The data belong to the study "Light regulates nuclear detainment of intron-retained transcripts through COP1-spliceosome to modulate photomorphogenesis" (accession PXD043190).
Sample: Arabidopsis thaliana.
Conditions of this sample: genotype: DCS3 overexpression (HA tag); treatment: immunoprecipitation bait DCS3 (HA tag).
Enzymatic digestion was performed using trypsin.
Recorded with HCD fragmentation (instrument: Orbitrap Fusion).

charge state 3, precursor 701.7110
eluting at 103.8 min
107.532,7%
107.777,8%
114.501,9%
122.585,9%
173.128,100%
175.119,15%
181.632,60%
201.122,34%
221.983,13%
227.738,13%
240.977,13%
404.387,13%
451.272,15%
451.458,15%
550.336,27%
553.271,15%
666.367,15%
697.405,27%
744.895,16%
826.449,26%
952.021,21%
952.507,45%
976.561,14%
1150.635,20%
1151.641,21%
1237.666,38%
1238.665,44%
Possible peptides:
- SLTSGGLHLSPNLEFVYLR, 90%
Modified residues: none; Theoretical neutral mass: 2102.1160 Da; Mass error: -2.3 ppm; Intensity explained: 59%; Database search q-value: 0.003; Neutral mass: 2102.111 Da
Ion assignments:
- 173.13: a2+
- 175.12: y1+
- 201.12: b2+
- 451.27: y3+
- 550.34: y4+
- 697.41: y5+
- 826.45: y6+
- 952.02: y17++
- 1150.64: y9+
- 1151.64: y9+ isotope
- 1237.67: y10+
- 1238.67: y10+ isotope